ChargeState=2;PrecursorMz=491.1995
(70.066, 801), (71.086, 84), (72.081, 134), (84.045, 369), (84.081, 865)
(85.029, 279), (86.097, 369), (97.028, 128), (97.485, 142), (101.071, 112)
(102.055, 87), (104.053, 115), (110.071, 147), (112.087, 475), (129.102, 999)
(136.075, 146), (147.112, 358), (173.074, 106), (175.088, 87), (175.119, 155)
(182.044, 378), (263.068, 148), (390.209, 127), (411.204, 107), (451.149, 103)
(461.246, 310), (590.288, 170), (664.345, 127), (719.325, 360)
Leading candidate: DM(ox)EEASQR
Match probability: 99%
Monoisotopic mass: 980.3869 Da
Error: -2.5 ppm
Explained intensity: 31%
Backbone bonds with an ion: 5 of 7
Residues the ladder does not order: D1-M2, S6-Q7
Interpreted peaks: 175.119 y1+ +R; 390.209 y3+ +SQ; 461.246 y4+ +A; 590.288 y5+ +E; 719.325 y6+ +E; 263.068 b2+ +DM(ox); 84.045 E-H2O immonium; 101.071 Q immonium; 102.055 E immonium; 104.053 M immonium; 112.087 R-NH3 immonium

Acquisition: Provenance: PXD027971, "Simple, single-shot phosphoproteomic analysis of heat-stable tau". Organisms in this study: Macaca mulatta and Rattus norvegicus. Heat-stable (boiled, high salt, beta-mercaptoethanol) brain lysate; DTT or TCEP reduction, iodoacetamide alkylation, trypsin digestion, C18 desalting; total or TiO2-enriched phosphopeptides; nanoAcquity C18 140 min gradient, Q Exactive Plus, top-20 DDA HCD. Sample details: material: dorsolateral prefrontal cortex; time: 15.5 years of age; age group: young; extract: heat-stable fraction, total lysate (unenriched). Proteolytic enzyme: trypsin.